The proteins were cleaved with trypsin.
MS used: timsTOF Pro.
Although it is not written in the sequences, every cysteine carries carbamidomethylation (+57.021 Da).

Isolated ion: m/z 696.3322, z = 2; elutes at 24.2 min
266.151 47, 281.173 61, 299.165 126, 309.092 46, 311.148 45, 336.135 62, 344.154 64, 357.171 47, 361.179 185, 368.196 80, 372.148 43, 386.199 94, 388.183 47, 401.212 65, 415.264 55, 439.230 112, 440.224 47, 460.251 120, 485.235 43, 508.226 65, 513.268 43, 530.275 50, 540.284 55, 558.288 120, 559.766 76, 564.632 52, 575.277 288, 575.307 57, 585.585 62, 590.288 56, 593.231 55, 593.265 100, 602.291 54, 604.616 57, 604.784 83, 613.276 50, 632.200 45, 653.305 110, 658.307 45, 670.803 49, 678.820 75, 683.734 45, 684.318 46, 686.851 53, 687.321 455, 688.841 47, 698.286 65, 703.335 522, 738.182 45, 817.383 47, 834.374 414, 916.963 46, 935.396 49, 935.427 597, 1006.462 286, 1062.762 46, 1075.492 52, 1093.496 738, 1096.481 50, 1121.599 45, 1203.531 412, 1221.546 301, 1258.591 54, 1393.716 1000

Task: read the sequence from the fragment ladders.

Converting the precursor at m/z 696.3322 (2+) to neutral mass gives 1390.650 Da.

y-ion series, C-terminus onward, starting at 19.018 (water plus a proton):
y(n) 361.179: +342.161 = a gap that could be R + W
y(n) 460.251: +99.072 = V
y(n) 575.277: +115.026 = D
y(n) 703.335: +128.058 = Q
y(n) 834.374: +131.039 = M
y(n) 935.427: +101.053 = T
y(n) 1006.462: +71.035 = A
y(n) 1093.496: +87.034 = S
y(n) 1221.546: +128.050 = Q
The last y ion falls 170.11 short of MH+, which corresponds to a gap that could be A + V, or G + L/I

b ions in order from the N-terminus, measured from a proton (1.007):
b(n) 386.199: +385.192 = a gap of unknown composition
b(n) 558.288: +172.089 = a gap that could be A + T
b(n) 817.383: +259.095 = a gap that could be C(+57.02) + V, or M + Q

That gives <gap 170.11>QSATMQDV<gap 342.161>; these steps do not settle the rest.

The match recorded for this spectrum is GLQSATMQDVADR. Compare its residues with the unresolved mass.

Gap 170.11 -> GL (170.106)
Gap 342.161 -> ADR (342.165)
Calculated mass 1390.651 Da; observed 1390.650 Da.

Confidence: very high
Assignments:
361.179 y3 +ADR
460.251 y4 +V
575.277 y5 +D
703.335 y6 +Q
834.374 y7 +M
935.427 y8 +T
1006.462 y9 +A
1093.496 y10 +S
1221.546 y11 +Q
386.199 b4
558.288 b6 +AT
817.383 b8 +MQ
344.154 y3-NH3
1075.492 y10-H2O
1203.531 y11-H2O
368.196 b4-H2O
439.230 b5-H2O
540.284 b6-H2O
687.321 parent-H2O(2+)
388.183 QSAT internal